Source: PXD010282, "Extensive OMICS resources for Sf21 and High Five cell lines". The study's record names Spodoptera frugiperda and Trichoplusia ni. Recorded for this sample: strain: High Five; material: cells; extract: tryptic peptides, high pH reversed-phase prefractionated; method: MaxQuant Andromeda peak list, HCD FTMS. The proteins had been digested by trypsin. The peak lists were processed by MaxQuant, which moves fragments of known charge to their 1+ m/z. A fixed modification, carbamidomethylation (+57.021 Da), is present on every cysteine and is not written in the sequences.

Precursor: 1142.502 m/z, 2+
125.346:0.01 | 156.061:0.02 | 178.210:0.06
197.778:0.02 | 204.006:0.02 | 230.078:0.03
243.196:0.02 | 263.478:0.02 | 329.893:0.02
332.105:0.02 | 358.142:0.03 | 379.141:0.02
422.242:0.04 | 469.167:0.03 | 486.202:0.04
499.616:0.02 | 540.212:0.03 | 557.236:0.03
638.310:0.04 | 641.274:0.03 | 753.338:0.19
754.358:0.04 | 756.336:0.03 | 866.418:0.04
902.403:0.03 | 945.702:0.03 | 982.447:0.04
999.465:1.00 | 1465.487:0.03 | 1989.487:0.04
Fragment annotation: 902.403 -> y8; 999.465 -> y9 +P; 230.078 -> b2 +DN; 358.142 -> b4 +AG; 486.202 -> b6 +GA; 557.236 -> b7 +A; 756.336 -> b9 +QA; 982.447 -> y9-NH3; 469.167 -> b6-NH3; 540.212 -> b7-NH3; 422.242 -> internal PPIN
Sequences that fit:
* DNAGGAAQAGDNAATPPINTDDLD, probability 90%
Modified residues: none
Explained intensity: 65%
Protein match: Hsp90 co-chaperone Cdc37 (LOC113499391, A0A7E5W5A9)
Order not fixed by the main ion series: D1-N2, A3-G4, G5-A6, Q8-A9, G10-T15, P17-D24